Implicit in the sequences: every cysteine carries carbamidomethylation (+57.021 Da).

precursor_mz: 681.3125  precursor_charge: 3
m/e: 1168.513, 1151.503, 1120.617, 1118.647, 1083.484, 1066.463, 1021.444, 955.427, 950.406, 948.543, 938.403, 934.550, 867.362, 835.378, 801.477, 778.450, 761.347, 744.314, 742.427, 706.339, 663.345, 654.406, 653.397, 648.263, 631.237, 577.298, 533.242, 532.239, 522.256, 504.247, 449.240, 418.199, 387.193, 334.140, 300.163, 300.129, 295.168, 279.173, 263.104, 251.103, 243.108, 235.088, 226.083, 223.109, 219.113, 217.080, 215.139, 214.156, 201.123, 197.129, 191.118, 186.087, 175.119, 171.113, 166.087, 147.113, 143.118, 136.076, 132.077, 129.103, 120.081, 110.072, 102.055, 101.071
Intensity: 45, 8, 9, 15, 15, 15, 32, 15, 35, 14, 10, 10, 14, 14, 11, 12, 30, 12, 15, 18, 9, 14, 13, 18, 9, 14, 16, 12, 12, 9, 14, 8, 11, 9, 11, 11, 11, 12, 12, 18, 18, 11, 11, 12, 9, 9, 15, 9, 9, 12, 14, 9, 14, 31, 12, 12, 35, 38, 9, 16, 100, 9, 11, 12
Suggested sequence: FDEAANLIFADEEQNTSK 90%
Elemental formula: C88H132N22O34
Monoisotopic mass: 2040.9276 Da
Error: -5.9 ppm
Matched intensity: 41%
Protein's organism: Vibrio cholerae
Precursor neutral mass: 2040.916 Da
Residues whose order the peaks leave open: F1-D2, E3-N6, N15-S17
Annotation: immonium F (120.081) | y10 (1168.513) | y8 (950.406) | y9 (1021.444) | b7 (761.347) | b6 (648.263) | y6 (706.339) | y1-H2O (129.103) | y7 (835.378) | y4 (449.240) | y5 (577.298) | y1 (147.113) | immonium Q (101.071) | b2 (263.104) | b7-NH3 (744.314) | immonium E (102.055) | int. FAD (334.140) | b6-NH3 (631.237) | y7++ (418.199)

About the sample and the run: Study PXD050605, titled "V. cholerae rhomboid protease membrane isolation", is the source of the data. Species of origin: Vibrio cholerae O1 biovar El Tor str. N16961. Conditions of this sample: strain: N16961; material: membrane fraction; fraction: gel band 10. Digestion: trypsin. The instrument used was Orbitrap Fusion Lumos.